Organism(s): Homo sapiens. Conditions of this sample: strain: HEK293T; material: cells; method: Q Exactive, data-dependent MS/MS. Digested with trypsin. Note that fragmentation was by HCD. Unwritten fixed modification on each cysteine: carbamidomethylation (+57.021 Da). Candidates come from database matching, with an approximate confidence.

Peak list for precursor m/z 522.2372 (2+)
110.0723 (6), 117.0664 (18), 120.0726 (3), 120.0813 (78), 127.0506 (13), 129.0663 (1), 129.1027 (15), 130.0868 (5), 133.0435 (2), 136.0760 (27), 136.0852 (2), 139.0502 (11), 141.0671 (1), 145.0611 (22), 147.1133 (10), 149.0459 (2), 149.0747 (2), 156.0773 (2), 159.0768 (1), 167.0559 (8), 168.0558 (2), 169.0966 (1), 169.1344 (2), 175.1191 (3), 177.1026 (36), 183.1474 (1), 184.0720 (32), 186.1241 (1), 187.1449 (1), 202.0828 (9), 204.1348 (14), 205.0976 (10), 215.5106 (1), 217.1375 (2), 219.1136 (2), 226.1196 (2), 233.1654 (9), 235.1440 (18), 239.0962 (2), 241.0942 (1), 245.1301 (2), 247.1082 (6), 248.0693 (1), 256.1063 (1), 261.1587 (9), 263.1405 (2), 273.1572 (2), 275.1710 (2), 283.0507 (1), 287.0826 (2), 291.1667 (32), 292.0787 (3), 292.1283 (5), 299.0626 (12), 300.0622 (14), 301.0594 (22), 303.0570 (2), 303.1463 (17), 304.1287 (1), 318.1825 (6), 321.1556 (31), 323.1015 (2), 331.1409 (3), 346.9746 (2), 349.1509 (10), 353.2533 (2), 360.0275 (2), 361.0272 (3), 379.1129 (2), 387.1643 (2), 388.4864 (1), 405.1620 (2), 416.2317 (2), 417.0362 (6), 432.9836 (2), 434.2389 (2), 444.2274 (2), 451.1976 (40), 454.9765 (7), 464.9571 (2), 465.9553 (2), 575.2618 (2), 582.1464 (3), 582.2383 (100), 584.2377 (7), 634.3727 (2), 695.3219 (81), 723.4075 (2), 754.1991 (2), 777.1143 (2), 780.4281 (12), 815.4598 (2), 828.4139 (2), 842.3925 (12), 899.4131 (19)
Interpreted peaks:
| m/z | ion |
|---|---|
| 147.1133 | y1 +K |
| 204.1348 | y2 +G |
| 291.1667 | y3 +S |
| 451.1976 | y4 +C |
| 582.2383 | y5 +M |
| 695.3219 | y6 +I |
| 842.3925 | y7 +F |
| 899.4131 | y8 +G |
| 145.0611 | b2 +GS |
| 202.0828 | b3 +G |
| 349.1509 | b4 +F |
| 129.1027 | y1-H2O |
| 130.0868 | y1-NH3 |
| 186.1241 | y2-H2O |
| 273.1572 | y3-H2O |
| 127.0506 | b2-H2O |
| 184.0720 | b3-H2O |
| 331.1409 | b4-H2O |
| 444.2274 | b5-H2O |
| 575.2618 | b6-H2O |
| 117.0664 | a2 |
| 321.1556 | a4 |
| 177.1026 | int(GF-CO) |
| 205.0976 | int(GF) |
| 217.1375 | int(IM-CO) |
| 233.1654 | int(FI-CO) |
| 245.1301 | int(IM) |
| 248.0693 | int(CS) |
| 261.1587 | int(FI) |
| 292.0787 | int(MC) |
| 292.1283 | int(SGF) |
| 318.1825 | int(GFI) |
| 379.1129 | int(MCS) |
| 405.1620 | int(IMC) |
| 120.0813 | Imm-F |
| 133.0435 | Imm-C(cam) |
Leading candidate: GSGFIMCSGK - 0.99
PTMs: only the fixed ones
Theoretical neutral mass: 1042.4576 Da
Mass error: +2.2 ppm
Explained intensity: 72%
Bond coverage: 8 of 9
Source protein: E3 ubiquitin-protein ligase RNF220 (RNF220, Q5VTB9)
Taxon: Homo sapiens